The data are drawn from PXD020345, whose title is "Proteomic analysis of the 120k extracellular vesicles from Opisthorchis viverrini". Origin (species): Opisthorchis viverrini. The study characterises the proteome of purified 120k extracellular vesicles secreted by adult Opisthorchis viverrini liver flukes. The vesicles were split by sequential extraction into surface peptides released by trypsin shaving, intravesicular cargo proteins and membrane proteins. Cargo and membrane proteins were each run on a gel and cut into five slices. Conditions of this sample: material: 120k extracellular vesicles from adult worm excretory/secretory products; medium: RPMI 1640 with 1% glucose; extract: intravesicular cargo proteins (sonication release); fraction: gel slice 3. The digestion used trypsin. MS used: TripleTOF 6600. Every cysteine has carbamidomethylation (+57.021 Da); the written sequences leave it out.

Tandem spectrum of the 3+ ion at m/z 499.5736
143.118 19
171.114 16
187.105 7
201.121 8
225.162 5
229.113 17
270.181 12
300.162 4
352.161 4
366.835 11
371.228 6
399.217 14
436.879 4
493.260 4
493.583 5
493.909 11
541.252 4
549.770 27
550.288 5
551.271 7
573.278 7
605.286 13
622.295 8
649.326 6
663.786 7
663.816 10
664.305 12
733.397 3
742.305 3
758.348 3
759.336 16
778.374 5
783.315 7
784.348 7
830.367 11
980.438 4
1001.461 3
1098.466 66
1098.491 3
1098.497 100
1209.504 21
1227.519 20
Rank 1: GLVEPGNAGESSHSR, probability 0.99
Chemical formula: C60H97N21O24
Calculated mass: 1495.7015 Da
Error: -1.7 ppm
Explained intensity: 63%
Backbone bonds with an ion: 8 of 14
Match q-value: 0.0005
Measured neutral mass: 1495.699 Da
Order not shown by the fragments: G1-L2, G6-N7, G9-E10, H13-R15
Peak annotations:
  573.28 y(5)
  759.34 y(7)
  830.37 y(8)
  1001.46 y(10)
  1098.49 y(11)
  549.77 y(11)^2
  1227.52 y(12)
  663.82 y(13)^2
  171.11 b(2)
  270.18 b(3)
  399.22 b(4)
  1098.50 b(12)
  742.31 y(7)-17
  541.25 y(11)-17^2
  1209.50 y(12)-18
  605.29 y(12)-18^2
  649.33 b(7)-18
  778.37 b(9)-17
  143.12 a(2)
  371.23 a(4)
  493.58 precursor-18^3
  493.91 precursor-17^3